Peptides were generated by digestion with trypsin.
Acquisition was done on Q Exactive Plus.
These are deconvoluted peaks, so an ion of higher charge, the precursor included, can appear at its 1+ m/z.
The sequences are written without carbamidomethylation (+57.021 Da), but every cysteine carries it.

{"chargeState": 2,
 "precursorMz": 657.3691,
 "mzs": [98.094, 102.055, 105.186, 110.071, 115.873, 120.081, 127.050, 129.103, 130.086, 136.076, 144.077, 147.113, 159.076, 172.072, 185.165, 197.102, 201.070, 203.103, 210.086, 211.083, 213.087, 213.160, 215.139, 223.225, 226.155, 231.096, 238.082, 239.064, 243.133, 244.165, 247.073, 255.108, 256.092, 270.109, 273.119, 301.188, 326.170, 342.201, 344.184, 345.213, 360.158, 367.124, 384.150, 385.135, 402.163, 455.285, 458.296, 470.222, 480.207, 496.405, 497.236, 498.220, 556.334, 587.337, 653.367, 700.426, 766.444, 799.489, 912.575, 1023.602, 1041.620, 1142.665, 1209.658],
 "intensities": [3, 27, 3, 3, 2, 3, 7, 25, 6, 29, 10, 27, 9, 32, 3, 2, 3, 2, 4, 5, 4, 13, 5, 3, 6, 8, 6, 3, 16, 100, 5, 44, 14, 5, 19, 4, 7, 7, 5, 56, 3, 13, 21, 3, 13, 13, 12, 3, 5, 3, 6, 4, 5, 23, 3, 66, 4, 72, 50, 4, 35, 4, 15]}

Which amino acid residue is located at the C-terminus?
The residue is lysine (K).

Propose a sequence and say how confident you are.
  NGTELVIEITPK (very high, 99%)

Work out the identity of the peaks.
immonium E: 102.055
y1-H2O: 129.103
y1-NH3: 130.086
a2: 144.077
y1: 147.113
internal-GT: 159.076
b2: 172.072
internal-LV-CO: 185.165
internal-TE-CO: 203.103
internal-TE-H2O: 213.087
internal-LV: 213.160
internal-IT: 215.139
y2-H2O: 226.155
internal-TE: 231.096
internal-EL: 243.133
y2: 244.165
b3-H2O: 255.108
b3-NH3: 256.092
b3: 273.119
internal-TEL-H2O: 326.170
y6-NH3^2: 342.201
internal-TEL: 344.184
y3: 345.213
b4-H2O: 384.150
b4-NH3: 385.135
b4: 402.163
internal-ELVI: 455.285
y4: 458.296
b5-H2O: 497.236
b5-NH3: 498.220
y5: 587.337
y6: 700.426
y7: 799.489
y8: 912.575
y9-H2O: 1023.602
y9: 1041.620
y10: 1142.665

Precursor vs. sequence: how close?
Taking 657.3692 as the calculated m/z, the error equals -0.1 ppm.